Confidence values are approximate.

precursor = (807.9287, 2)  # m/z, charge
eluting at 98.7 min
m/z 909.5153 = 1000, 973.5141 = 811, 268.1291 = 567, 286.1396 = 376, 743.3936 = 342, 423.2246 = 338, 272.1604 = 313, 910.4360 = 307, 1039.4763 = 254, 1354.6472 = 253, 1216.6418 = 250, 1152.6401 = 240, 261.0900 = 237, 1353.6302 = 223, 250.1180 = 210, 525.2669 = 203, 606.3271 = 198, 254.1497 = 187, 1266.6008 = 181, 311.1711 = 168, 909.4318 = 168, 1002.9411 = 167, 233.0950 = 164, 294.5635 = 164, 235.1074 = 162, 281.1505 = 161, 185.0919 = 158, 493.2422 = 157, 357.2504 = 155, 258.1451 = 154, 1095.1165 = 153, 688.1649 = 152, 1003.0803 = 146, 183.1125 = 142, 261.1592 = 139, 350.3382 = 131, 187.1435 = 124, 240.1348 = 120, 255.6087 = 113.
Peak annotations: 493.2422 (y4); 606.3271 (y5 +L); 973.5141 (y9); 1216.6418 (y12 +GSV); 185.0919 (b2 +PS); 286.1396 (b3 +T); 909.5153 (y9-CH4SO); 1152.6401 (y12-CH4SO); 268.1291 (b3-H2O); 525.2669 (b6-H2O); 258.1451 (a3); 254.1497 (int. TIG-H2O); 272.1604 (int. TIG); 311.1711 (int. VPN)
Ranking:
  PSTIGSVPNVGLM(ox)AQK	fairly high
Modified residues: oxidation on M13
Chemical formula: C69H119N19O23S
Theoretical neutral mass: 1613.8447 Da
Precursor mass error: -1.1 ppm
Bonds covered: 6 of 15
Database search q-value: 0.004
Protein: Isocitrate dehydrogenase [NADP] (icd, Q8KFH5)
Taxon: Chlorobaculum tepidum
Measured neutral mass: 1613.843 Da
Specificity: one end was not made by the enzyme

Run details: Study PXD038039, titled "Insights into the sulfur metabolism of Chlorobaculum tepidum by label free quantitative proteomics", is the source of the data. The biological material was derived from Chlorobaculum tepidum TLS. Recorded for this sample: material: whole cell lysate; time: 40 hours post incubation. Peptides were generated by digestion with trypsin. The data were collected using HCD fragmentation.